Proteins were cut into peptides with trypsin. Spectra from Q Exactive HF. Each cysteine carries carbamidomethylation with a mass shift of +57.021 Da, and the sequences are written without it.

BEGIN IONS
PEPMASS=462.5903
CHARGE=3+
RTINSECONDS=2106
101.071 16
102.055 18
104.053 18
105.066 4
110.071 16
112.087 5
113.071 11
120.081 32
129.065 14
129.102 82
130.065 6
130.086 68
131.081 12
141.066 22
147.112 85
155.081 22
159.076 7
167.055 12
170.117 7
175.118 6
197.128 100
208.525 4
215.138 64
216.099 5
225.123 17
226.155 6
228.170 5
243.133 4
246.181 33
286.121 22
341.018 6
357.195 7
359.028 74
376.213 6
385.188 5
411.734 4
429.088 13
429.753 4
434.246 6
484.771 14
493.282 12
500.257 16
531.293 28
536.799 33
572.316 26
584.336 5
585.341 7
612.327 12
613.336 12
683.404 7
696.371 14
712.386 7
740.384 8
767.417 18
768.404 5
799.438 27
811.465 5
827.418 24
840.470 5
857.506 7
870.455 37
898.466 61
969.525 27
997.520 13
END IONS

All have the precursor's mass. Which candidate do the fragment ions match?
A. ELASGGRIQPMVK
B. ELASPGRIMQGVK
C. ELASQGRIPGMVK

Result: C, ELASQGRIPGMVK.

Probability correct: 99%
Peaks accounted for: 101.07 imm. Q | 102.06 a1+ | 104.05 imm. M | 112.09 imm. R-NH3 | 129.10 y1-H2O+ | 130.09 y1-NH3+ | 147.11 y1+ | 215.14 a2+ | 225.12 b2-H2O+ | 228.17 y2-H2O+ | 243.13 b2+ | 246.18 y2+ | 286.12 int PGM | 385.19 int PGMV | 434.25 y4+ | 484.77 y9-NH3++ | 493.28 y9++ | 531.29 y5+ | 536.80 y10++ | 572.32 y11++ | 840.47 y8-NH3+ | 857.51 y8+